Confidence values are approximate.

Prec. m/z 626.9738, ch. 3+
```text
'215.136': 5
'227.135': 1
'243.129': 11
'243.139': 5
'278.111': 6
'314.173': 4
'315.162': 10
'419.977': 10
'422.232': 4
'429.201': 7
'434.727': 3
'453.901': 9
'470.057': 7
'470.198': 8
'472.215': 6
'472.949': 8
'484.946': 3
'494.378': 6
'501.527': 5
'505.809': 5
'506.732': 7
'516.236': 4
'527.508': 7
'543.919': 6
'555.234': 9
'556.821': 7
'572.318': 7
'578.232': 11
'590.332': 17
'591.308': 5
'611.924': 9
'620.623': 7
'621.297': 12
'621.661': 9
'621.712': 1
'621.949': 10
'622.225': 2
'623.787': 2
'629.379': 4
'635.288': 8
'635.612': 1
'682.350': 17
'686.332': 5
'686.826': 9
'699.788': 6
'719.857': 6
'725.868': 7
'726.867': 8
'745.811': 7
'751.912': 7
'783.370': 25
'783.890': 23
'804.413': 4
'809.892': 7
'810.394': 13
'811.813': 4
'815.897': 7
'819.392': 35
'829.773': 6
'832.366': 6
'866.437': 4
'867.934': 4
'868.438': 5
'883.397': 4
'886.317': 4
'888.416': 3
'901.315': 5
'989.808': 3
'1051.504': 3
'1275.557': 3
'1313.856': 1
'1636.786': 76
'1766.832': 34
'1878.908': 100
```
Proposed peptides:
- IEADSGRPWGGYGSSIAR [0.90]
Mods: none | Formula: C81H123N25O27 | Theoretical neutral mass: 1877.9020 Da | Bond coverage: 5 of 17 | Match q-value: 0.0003 | Residues whose order the peaks leave open: I1-E2, G6-Y12, G13-R18
Peaks accounted for:
y6: 590.332
y13++: 682.350
y14++: 725.868
y15++: 783.370
y16: 1636.786
b2: 243.129
b3: 314.173
b4: 429.201
b5: 516.236
y6-H2O: 572.318
y16-H2O++: 809.892
y16-NH3++: 810.394
b6-H2O: 555.234
b10-H2O: 1051.504
a2: 215.136
parent-NH3+++: 621.297
parent: 1878.908

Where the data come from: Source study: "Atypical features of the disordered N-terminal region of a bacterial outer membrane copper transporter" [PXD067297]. The biological source of the sample is Caulobacter vibrioides NA1000. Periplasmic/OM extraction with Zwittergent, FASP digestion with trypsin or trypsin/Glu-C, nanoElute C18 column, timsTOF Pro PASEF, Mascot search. Sample conditions: strain: NA1000; medium: PYE. Cleavage enzyme: trypsin. The peptides were measured on timsTOF Pro.